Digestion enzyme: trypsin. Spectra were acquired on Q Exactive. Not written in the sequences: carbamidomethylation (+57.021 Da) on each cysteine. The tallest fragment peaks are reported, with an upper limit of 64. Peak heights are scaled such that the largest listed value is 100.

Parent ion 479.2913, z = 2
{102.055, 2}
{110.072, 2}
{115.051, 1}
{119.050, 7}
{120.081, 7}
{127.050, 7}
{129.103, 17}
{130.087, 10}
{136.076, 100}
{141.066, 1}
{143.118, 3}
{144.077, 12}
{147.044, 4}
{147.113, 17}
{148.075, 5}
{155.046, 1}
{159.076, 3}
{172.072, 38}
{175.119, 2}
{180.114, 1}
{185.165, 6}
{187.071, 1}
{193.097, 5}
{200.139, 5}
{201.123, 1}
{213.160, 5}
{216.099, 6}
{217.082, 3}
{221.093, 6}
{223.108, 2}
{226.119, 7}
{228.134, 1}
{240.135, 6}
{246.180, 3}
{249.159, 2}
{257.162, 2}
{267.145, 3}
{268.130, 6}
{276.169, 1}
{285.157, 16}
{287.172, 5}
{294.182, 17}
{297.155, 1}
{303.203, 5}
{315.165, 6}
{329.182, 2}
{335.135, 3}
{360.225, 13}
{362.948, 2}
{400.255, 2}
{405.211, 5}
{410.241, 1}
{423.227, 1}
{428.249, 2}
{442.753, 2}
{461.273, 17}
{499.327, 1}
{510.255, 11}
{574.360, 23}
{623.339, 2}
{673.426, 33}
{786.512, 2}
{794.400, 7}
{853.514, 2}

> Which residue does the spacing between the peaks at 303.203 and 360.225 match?
The residue matching the gap of 57.022 is glycine (G), residue mass 57.021.

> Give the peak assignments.
147.113 = y1 +K; 246.180 = y2 +V; 303.203 = y3 +G; 360.225 = y4 +G; 461.273 = y5 +T; 574.360 = y6 +L; 673.426 = y7 +V; 786.512 = y8 +I; 172.072 = b2 +NG; 285.157 = b3 +I; 129.103 = y1-H2O; 130.087 = y1-NH3; 155.046 = b2-NH3; 267.145 = b3-H2O; 268.130 = b3-NH3; 144.077 = a2; 257.162 = a3; 115.051 = internal-GG; 141.066 = internal-TG-H2O; 159.076 = internal-TG; 185.165 = internal-IV-CO; 213.160 = internal-IV; 216.099 = internal-TGG; 315.165 = internal-TGGV; 329.182 = internal-LTGG

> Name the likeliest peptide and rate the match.
- NGIVLTGGVK [very strong, 99%]
Probably mixed in: YGNISEFK, 2+, precursor 479.24. Ions: 221.093 = b2; 294.182 = y2; 335.135 = b3; 423.227 = y3; 510.255 = y4; 623.339 = y5